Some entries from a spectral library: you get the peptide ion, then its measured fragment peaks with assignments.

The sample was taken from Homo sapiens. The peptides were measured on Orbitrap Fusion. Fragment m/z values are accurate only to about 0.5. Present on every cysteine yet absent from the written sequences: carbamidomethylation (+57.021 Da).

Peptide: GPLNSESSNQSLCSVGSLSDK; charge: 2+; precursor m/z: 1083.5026
155.06/1.00 = b2+
606.31/0.72 = y6+
952.55/0.53 = y9+
920.29/0.49
959.66/0.49
401.03/0.47
309.19/0.47
262.14/0.45 = y2+
311.21/0.44
312.24/0.43
129.22/0.42 = y1-H2O+
324.30/0.41
749.60/0.41
1065.59/0.41 = y10+
342.83/0.40
462.40/0.39 = y4+
713.74/0.39
1152.55/0.38 = y11+
382.37/0.38 = b4+
752.22/0.37
984.68/0.35
707.74/0.33
979.51/0.33
337.17/0.32
971.82/0.30
424.31/0.30
406.27/0.30
705.60/0.29 = y7+
175.39/0.29
444.14/0.28
558.23/0.28
608.30/0.28
1420.87/0.27
607.20/0.27 = y6+ M+1
240.36/0.27
953.73/0.27 = y9+ M+1
886.86/0.26
127.04/0.26 = a2+
912.13/0.26
665.59/0.25
1697.97/0.25 = y16+
512.41/0.25
1394.84/0.25 = y13+
267.28/0.25
1125.07/0.25
748.19/0.25
349.35/0.24 = y3+
564.11/0.24
130.13/0.24
400.39/0.24
365.15/0.24 = b4-NH3+
492.98/0.24
407.21/0.24
1619.04/0.24
575.39/0.24
636.48/0.23
147.25/0.23 = y1+
327.36/0.23
841.46/0.23
935.33/0.23
373.22/0.23
641.39/0.23
331.23/0.23 = y3-H2O+
820.30/0.23
Certainty: 99%

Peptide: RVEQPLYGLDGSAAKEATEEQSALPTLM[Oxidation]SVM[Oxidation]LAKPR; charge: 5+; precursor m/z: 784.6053
689.00/1.00
513.32/0.96 = b4+
688.34/0.86 = y12++
723.42/0.83 = b6+
656.59/0.60
943.53/0.43 = b8+
886.49/0.42 = b7+
136.11/0.40 = imm Y
944.56/0.39
272.16/0.38 = y2+
724.46/0.32 = b6+ M+1
1375.78/0.31 = y12+
514.29/0.31 = b4+ M+1
824.19/0.29 = y15++
917.62/0.23 = y8+
459.40/0.23 = y8++
887.52/0.23 = b7+ M+1
893.74/0.23 = b17++
305.78/0.23 = b5++
400.25/0.22 = y3+
1376.74/0.22 = y12+ M+1
472.40/0.22 = b8++
745.08/0.22 = y13++
695.38/0.20
1171.55/0.19 = b10+ or b22-H2O++
1311.88/0.19
1056.49/0.17 = b9+
689.97/0.17
657.47/0.17
792.26/0.16
1457.84/0.15 = b14+
731.37/0.15 = y6+
945.63/0.15
385.11/0.15 = b3+
679.74/0.15
888.57/0.14
1057.58/0.14 = b9+ M+1
1073.27/0.14 = b20++
584.38/0.14 = y5+
781.54/0.13
199.12/0.13
780.55/0.12 = y14++
713.22/0.11
171.10/0.11
1172.57/0.11
257.34/0.11 = b4++
586.41/0.11 = b10++
1377.69/0.11
1312.94/0.11
1008.71/0.11 = b19++
269.26/0.10
667.48/0.10
1000.62/0.10
528.73/0.10 = b9++
438.06/0.10
847.57/0.10
659.40/0.10
348.26/0.10
362.33/0.10 = b6++
1064.22/0.10
198.17/0.10
259.05/0.09
1064.89/0.09
935.35/0.09
Certainty: 99%

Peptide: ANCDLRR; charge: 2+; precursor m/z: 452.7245
175.08/1.00 = y1+
222.73/0.64
702.35/0.59 = y5-NH3+ or a6+
427.33/0.52
444.36/0.49
417.36/0.39 = y6++
186.13/0.38 = b2+
141.09/0.36
542.33/0.31 = y4-NH3+
748.36/0.29
133.07/0.26
314.18/0.23 = y2-NH3+
169.04/0.23 = b2-NH3+
408.81/0.22
730.27/0.20 = b6+
158.09/0.20 = a2+ or y1-NH3+
703.29/0.18
422.84/0.18
799.49/0.17
816.46/0.17
288.21/0.17
353.16/0.16
749.31/0.14
346.11/0.12 = b3+
351.53/0.12
276.10/0.11
731.34/0.11 = b6+ M+1
407.34/0.11
390.13/0.11
435.43/0.10
360.12/0.10 = y5++
370.33/0.10
275.13/0.10
677.29/0.10
280.19/0.09 = y4++
659.38/0.09
827.34/0.09
271.21/0.08
360.88/0.08
400.03/0.08
719.29/0.08 = y5+
352.25/0.08
157.10/0.08 = y1-H2O+
384.32/0.08
176.09/0.08
712.42/0.07 = b6-H2O+
253.13/0.07
428.32/0.07
543.35/0.07 = y4-NH3+ M+1
559.32/0.07 = y4+
132.03/0.07
297.30/0.07
563.24/0.07
385.35/0.06
414.25/0.06
335.12/0.06
214.48/0.06
227.74/0.06
817.42/0.06
660.35/0.06
187.20/0.06
203.14/0.05
272.20/0.05
398.95/0.05
Certainty: 98%